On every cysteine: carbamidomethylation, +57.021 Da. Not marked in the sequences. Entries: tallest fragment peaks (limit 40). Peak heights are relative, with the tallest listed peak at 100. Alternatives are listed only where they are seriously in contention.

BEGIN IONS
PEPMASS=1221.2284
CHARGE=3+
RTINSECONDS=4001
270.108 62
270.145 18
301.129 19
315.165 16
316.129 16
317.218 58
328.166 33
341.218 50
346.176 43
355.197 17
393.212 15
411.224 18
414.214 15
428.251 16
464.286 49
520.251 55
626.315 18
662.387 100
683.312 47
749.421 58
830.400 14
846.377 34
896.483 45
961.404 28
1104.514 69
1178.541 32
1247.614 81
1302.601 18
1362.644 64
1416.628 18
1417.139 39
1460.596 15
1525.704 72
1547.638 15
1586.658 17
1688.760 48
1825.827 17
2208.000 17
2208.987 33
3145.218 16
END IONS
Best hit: LNISSEWNDFTFPGDIHYYN[Deamidated]GMYFSPTFIGK, probability 90%
PTMs: deamidation on N20
Chemical formula: C173H233N37O50S
Cleavages seen: 14 of 30
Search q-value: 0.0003
Protein: Exported protein, putative phage protein (VSAL_I1922, B6EGM7)
Location: 480-510
Species: Aliivibrio salmonicida
Precursor neutral mass: 3660.663 Da
Stretches of unproven order: L1-I3, S5-W7, N8-F12, P13-I16, G21-Y23, P26-T27, I29-K31
Interpreted peaks: 270.108 [int PGD] | 301.129 [int WN] | 315.165 [int NIS] | 316.129 [int EW] | 317.218 [y3] | 328.166 [int TFP-H2O] | 341.218 [b3] | 346.176 [int TFP] | 411.224 [b4-NH3] | 414.214 [int IHY] | 428.251 [b4] | 464.286 [y4] | 520.251 [int PGDIH] | 626.315 [b6-H2O] | 662.387 [y6] | 683.312 [int PGDIHY] | 749.421 [y7] | 830.400 [b7] | 896.483 [y8] | 1104.514 [y19^2+] | 1247.614 [y11] | 1362.644 [y12] | 1416.628 [y24^2+] | 1417.139 [y24^2+ 13C] | 1525.704 [y13] | 1688.760 [y14] | 1825.827 [y15] | 2208.000 [y19] | 2208.987 [y19 13C]

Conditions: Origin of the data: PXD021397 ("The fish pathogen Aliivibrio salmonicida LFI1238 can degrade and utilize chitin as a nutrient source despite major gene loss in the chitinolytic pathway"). Sample: Aliivibrio salmonicida LFI1238. Sample details: strain: LFI1238; medium: minimal medium with 1% beta-chitin as sole carbon source; time: mid-exponential phase. The proteins underwent trypsin digestion. MS/MS on Q Exactive, fragmentation by HCD.